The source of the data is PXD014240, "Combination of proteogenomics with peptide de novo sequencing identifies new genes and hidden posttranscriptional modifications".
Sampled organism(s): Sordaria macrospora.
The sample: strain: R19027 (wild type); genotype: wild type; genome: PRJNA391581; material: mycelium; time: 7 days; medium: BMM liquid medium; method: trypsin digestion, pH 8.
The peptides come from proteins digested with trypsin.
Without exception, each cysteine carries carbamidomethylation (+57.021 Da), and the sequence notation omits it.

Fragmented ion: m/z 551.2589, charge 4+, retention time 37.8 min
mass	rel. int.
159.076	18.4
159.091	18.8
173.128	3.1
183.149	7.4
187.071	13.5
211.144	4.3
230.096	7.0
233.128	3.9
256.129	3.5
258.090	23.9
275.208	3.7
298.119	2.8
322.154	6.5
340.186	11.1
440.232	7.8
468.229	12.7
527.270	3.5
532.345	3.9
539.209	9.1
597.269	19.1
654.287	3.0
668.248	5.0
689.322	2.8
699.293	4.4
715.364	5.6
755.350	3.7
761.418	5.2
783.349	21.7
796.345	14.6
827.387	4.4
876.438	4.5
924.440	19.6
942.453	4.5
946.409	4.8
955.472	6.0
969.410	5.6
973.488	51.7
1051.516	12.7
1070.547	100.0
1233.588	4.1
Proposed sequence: GEPCPIEWYPPDNDEKKK
Conf.: high
Mods: only the fixed ones | Calculated mass: 2201.0099 Da | Backbone bonds with an ion: 9 of 17 | From protein: Dienelactone hydrolase domain-containing protein (SMACR_05023, A0A8S9A2Q1) | Location: 167-184 | Species: Sordaria macrospora | Precursor neutral mass: 2201.006 Da | Residues whose order the peaks leave open: G1-E2, P3-I6, E7-W8, N13-D14, E15-K16
Fragment annotation: 1070.55 y9, 973.49 y8, 258.09 internal PC, 783.35 internal PCPIEW, 597.27 internal PCPIE, 159.09 imm. W, 159.08 a2, 187.07 b2, 468.23 internal PCPI, 340.19 internal PIE, 539.21 internal PPDND, 183.15 internal PI-CO, 230.10 internal PC-CO, 955.47 y8-H2O, 969.41 b8, 761.42 y6, 668.25 internal PPDNDE, 876.44 y7, 699.29 internal PDNDEK, 211.14 internal PI, 1233.59 y10, 532.35 y4, 275.21 y2, 256.13 a3, 527.27 y9-NH3²⁺, 654.29 b6